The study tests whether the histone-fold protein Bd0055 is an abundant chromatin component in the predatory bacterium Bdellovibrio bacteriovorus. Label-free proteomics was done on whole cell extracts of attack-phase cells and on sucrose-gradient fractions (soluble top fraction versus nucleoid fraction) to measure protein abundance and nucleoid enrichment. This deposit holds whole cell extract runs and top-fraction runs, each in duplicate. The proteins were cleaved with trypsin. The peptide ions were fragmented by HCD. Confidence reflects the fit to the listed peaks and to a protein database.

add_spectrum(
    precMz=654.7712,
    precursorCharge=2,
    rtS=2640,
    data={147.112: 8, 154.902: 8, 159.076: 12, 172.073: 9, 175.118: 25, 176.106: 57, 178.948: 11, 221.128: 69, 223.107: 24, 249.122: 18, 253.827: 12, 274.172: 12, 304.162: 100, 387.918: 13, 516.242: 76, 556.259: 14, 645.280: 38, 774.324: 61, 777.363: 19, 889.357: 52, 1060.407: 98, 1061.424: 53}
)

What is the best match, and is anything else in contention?
FTGNDEEPDER - almost certain, 99%

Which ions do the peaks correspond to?
159.076 (internal TG), 172.073 (internal GN), 175.118 (y1+), 221.128 (a2+), 249.122 (b2+), 304.162 (y2+), 516.242 (y4+), 645.280 (y5+), 774.324 (y6+), 889.357 (y7+), 1060.407 (y9+)

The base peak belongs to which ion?
The m/z 304.162 peak is y2+, meaning the last 2 residues (ER), charge 1+.

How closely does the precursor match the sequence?
The m/z calculates to 654.7706, so the error is +1.0 ppm.

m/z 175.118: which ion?
The m/z 175.118 peak is y1+, meaning the last residue (R), charge 1+.